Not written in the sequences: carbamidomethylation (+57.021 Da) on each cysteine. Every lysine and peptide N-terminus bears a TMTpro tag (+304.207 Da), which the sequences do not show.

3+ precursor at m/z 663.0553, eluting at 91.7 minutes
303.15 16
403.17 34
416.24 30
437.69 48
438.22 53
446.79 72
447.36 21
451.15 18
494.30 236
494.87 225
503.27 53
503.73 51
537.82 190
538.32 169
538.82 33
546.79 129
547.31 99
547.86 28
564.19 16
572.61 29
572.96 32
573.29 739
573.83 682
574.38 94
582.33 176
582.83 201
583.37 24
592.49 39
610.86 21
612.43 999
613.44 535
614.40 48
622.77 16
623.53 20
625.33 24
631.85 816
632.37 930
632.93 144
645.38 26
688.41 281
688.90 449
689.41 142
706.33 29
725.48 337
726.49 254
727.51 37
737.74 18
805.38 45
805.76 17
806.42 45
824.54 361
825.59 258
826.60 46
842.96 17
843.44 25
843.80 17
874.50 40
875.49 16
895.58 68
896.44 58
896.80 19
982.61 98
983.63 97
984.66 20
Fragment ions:
- y3, 416.24
- b8-H2O^2, 537.82
- b8^2, 546.79
- b9-H2O^2, 573.29
- b9^2, 582.33
- y5, 612.43
- y5 13C, 613.44
- b10^2, 631.85
- b11^2 or b4-H2O, 688.41
- b4, 706.33
- y6, 725.48
- b5, 805.38
- y7, 824.54
- b6-H2O, 874.50
- b6-H2O 13C, 875.49
- y8, 895.58
- y9, 982.61
Hits:
1. SGEQVSLSAVLPVLQR [secure, 99%]
Modifications: only the fixed ones
Chemical formula: C81[13C]7H152N22[15N]2O27
Calculated monoisotopic mass: 1986.1434 Da
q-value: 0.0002
Protein: NAD-specific glutamate dehydrogenase, large form (KY5_3163c, A0A291Q8Z4)
Observed mass: 1986.144 Da
Stretches of unproven order: S1-Q4, S6-L7, P12-V13, L14-R16

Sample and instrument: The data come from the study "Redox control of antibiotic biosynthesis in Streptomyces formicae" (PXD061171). Organism: Streptomyces formicae. The sample: material: whole-cell biomass; medium: SFM agar; time: 5 days growth. Digest: trypsin. Spectra were recorded on Orbitrap Eclipse using CID fragmentation. Fragment m/z values are accurate only to about 0.5.